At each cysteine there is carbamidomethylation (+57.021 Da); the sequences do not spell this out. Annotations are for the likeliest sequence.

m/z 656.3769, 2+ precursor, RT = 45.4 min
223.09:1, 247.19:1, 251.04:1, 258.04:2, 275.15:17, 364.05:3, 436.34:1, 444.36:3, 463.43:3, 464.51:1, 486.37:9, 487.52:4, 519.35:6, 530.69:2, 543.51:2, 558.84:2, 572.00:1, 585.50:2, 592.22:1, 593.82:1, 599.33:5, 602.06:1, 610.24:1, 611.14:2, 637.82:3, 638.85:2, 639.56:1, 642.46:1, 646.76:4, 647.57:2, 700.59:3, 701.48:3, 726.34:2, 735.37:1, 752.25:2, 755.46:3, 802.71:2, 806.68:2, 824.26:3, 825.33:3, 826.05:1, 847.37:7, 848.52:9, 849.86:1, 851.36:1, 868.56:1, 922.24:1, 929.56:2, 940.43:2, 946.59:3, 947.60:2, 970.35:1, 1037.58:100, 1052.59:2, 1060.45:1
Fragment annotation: [(275.15, "b_2"), (444.36, "y_4"), (519.35, "y_10++"), (599.33, "y_11++"), (755.46, "y_7"), (1037.58, "y_10")]
Plausible peptides: {"NCPGQLVVALLK": "99%"}
Modifications: only the fixed ones
Theoretical neutral mass: 1310.7380 Da
Share of listed intensity explained: 54%
Cleavages seen: 4 of 11
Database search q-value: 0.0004
Observed mass: 1310.739 Da
Peptide ends: one end was not made by the enzyme
Order not fixed by the main ion series: P3-Q5, L6-V8, A9-K12

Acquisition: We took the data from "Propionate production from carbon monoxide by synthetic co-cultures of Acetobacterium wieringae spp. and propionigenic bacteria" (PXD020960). Species in the dataset: Acetobacterium wieringae and Anaerotignum neopropionicum DSM 3847. Digestion was done with trypsin. Spectra from LTQ Orbitrap, fragmentation method CID. Fragment tolerance: 0.5 m/z.